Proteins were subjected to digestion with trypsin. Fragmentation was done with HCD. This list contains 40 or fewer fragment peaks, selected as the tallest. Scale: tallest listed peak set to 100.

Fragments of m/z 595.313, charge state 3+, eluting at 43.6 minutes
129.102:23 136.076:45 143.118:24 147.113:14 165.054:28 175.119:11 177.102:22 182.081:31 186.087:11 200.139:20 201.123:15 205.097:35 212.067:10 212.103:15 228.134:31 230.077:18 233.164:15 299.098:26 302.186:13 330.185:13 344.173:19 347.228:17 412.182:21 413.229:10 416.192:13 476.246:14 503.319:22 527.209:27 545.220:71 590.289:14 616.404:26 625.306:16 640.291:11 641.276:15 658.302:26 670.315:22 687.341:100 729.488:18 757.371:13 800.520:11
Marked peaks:
| m/z | ion |
|---|---|
| 687.341 | y6 |
| 545.220 | b5 |
| 228.134 | internal-IN |
| 527.209 | b5-H2O |
| 658.302 | b6 |
| 299.098 | b3-H2O |
| 129.102 | y1-H2O |
| 670.315 | y6-NH3 |
| 412.182 | b4-H2O |
| 200.139 | internal-IN-CO |
| 344.173 | y6 2+ |
| 230.077 | b2 |
| 201.123 | internal-SI |
| 212.103 | internal-PN |
| 476.246 | y4 |
| 147.113 | y1 |
| 590.289 | y5 |
| 757.371 | b7 |
| 640.291 | b6-H2O |
| 212.067 | b2-H2O |
Putative peptide: (+57.02)-DGSIDLVINLPNNNTK
P(correct): 70%
Could also be: something else - 30%
Measured neutral mass: 1782.917 Da